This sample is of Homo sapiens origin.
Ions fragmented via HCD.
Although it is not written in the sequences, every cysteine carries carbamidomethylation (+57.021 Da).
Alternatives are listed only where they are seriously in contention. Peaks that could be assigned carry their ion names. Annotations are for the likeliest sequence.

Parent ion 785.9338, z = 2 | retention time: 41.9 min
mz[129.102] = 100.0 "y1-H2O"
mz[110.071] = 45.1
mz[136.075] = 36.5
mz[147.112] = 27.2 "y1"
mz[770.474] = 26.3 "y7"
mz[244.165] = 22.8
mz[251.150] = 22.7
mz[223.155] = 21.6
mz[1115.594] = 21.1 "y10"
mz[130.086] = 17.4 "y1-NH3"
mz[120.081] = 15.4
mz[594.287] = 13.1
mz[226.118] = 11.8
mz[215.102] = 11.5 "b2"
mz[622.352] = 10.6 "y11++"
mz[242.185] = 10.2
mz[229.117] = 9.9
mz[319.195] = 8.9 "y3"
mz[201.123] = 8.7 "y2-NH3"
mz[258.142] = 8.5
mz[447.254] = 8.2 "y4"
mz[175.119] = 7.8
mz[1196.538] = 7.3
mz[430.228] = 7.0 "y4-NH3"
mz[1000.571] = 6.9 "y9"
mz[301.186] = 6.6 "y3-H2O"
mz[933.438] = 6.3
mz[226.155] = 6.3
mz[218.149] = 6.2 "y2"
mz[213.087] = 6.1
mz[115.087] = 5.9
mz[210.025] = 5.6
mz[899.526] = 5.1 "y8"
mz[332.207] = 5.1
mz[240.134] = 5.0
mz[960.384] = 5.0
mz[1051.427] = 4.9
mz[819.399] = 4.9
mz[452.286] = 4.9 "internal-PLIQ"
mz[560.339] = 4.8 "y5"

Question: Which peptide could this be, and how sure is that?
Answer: VDIKDTEPLIQTAK 99%

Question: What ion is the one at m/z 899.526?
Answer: Ion y8 is the peak at m/z 899.526: the last 8 residues (EPLIQTAK), charge 1+.

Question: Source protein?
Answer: T-complex protein 1 subunit epsilon (CCT5, P48643), residues 157 to 170.